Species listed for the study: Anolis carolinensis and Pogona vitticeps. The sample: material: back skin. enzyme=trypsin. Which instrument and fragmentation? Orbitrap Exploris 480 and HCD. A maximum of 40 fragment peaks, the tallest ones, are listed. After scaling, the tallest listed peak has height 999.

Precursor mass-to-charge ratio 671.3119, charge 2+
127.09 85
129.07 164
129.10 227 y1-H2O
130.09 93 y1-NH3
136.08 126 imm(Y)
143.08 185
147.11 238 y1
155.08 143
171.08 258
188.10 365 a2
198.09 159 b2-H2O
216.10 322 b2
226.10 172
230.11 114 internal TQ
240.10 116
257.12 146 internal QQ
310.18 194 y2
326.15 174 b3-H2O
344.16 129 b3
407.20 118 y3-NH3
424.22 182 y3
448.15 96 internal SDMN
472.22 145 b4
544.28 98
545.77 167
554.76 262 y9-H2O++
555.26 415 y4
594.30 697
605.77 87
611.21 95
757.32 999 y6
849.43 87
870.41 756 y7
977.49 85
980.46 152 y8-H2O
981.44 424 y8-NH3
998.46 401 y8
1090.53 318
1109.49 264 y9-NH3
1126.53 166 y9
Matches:
* NTQQLSDMNYK (very strong, 99%)
Modified residues: none; Elemental formula: C55H88N16O21S; Monoisotopic mass: 1340.6031 Da; Precursor mass error: +4.6 ppm; Matched intensity: 71%; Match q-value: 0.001; Protein match: Nebulin isoform X1 (NEB, A0ABM5F1Q5); Residues: 1492-1502; Species: Pogona vitticeps; Observed mass: 1340.609 Da; Stretches of unproven order: N1-T2, S6-D7